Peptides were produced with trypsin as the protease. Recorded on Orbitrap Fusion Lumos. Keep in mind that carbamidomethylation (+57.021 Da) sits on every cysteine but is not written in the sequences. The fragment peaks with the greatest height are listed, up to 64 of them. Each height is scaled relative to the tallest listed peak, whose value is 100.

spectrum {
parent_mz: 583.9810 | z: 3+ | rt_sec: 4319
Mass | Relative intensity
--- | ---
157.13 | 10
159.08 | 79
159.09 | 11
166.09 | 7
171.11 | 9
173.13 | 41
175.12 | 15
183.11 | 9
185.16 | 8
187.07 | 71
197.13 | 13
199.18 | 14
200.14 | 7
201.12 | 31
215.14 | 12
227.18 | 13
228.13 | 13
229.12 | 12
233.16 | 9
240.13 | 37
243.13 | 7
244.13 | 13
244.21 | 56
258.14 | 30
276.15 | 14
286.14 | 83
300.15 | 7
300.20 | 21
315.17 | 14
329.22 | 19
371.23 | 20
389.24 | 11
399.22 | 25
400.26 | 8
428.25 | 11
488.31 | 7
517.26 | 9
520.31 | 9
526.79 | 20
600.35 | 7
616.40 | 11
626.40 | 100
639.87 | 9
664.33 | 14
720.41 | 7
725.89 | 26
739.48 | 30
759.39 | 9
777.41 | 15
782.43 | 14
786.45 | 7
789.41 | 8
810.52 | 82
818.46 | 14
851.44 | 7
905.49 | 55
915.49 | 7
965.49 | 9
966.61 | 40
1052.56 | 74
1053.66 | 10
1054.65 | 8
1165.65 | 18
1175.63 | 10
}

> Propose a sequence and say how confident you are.
GELGDLLFSSDKVIEK, probability 99%

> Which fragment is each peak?
mz,ion
159.08,a2
187.07,b2
258.14,y2-H2O
276.15,y2
286.14,int. LGD
300.15,b3
371.23,y3-H2O
389.24,y3
399.22,int. LGDL
488.31,y4
526.79,y9²⁺
616.40,y5
639.87,y11²⁺
725.89,y13²⁺
782.43,y14²⁺
818.46,y7
905.49,y8
1052.56,y9
1165.65,y10

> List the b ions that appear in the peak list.
b2 and b3.

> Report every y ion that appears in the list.
y2, y3, y4, y5, y7, y8, y9, y10, y11, y13 and y14.

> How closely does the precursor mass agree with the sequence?
The computed m/z is 583.9805; the error is therefore +0.9 ppm.

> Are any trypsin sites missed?
missed=1; after K12.